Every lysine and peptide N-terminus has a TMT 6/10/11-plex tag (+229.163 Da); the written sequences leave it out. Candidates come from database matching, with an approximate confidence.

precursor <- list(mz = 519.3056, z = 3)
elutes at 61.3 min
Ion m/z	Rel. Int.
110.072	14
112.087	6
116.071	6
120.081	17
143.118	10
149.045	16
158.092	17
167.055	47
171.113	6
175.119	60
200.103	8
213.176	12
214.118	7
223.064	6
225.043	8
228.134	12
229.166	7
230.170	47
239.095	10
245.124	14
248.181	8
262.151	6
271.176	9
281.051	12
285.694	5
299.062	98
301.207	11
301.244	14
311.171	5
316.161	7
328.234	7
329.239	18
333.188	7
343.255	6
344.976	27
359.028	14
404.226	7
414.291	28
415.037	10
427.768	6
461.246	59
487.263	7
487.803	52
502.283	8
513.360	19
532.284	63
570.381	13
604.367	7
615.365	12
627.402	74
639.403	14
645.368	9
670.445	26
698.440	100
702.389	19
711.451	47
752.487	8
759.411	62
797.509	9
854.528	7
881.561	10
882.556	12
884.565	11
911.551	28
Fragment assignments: b6 at 698.44; b5 at 627.40; y6 at 532.28; y9 at 759.41; y1 at 175.12; y5 at 461.25; tag ion at 230.17; b9 at 911.55; b2 at 414.29; a6 at 670.45; y8 at 702.39; b3 at 513.36; y1-NH3 at 158.09; y2-NH3 at 245.12; b4 at 570.38; int GAV at 228.13; b1 at 301.21; int AV-CO at 143.12; b7 at 797.51; y7 at 645.37; int AGA at 200.10; y3 at 333.19; y3-NH3 at 316.16; int VGG at 214.12; b8 at 854.53; y4 at 404.23; int AV at 171.11; y2 at 262.15; R-NH3 immonium at 112.09
Leading candidate: ALVGGAVGGLAGAASR
Estimated confidence: confident
Modifications: only the fixed ones | Formula: C64[13C]4H119N20[15N]O20 | Calculated monoisotopic mass: 1554.9045 Da | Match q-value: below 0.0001 | Observed mass: 1554.895 Da | Residues the ladder does not order: none

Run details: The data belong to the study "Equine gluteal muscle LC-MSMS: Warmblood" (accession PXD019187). Species of origin: Equus caballus. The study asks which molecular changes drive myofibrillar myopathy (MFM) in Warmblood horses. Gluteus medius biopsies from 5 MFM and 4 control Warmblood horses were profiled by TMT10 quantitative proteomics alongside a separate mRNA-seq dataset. The sample: strain: Warmblood; material: gluteus medius muscle; mixed groups: myofibrillar myopathy and control horses in one TMT10 set; extract: RIPA buffer protein extract, tryptic peptides. Enzymatic digestion was performed using trypsin. These spectra were measured on Q Exactive HF.